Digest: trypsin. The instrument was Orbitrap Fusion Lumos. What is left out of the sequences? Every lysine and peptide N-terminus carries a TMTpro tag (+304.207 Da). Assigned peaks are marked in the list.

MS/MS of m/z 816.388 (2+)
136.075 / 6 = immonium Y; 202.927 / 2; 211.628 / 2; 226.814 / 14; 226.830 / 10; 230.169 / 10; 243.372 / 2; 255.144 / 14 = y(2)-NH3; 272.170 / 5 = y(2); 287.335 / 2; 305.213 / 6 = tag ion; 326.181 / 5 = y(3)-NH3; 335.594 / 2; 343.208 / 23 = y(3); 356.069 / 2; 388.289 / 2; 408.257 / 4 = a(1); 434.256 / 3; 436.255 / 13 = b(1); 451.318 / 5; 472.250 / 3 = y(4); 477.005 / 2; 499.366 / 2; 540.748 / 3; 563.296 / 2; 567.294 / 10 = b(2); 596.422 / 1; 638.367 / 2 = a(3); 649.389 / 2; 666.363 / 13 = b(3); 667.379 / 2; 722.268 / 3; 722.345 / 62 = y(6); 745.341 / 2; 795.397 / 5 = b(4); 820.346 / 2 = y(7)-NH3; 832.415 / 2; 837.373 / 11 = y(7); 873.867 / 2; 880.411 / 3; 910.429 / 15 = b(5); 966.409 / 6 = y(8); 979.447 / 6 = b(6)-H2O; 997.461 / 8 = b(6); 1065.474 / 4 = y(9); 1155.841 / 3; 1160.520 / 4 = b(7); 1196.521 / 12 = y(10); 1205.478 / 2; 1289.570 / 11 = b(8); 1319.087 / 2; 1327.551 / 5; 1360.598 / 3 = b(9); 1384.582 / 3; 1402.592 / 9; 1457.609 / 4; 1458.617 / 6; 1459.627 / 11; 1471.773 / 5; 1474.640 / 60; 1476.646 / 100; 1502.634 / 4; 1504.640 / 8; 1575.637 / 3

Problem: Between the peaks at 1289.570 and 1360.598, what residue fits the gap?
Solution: Subtraction gives 71.028, which matches the residue mass of alanine (A) (71.037).

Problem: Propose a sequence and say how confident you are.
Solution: {"MMVEDSYEAPR": 0.99}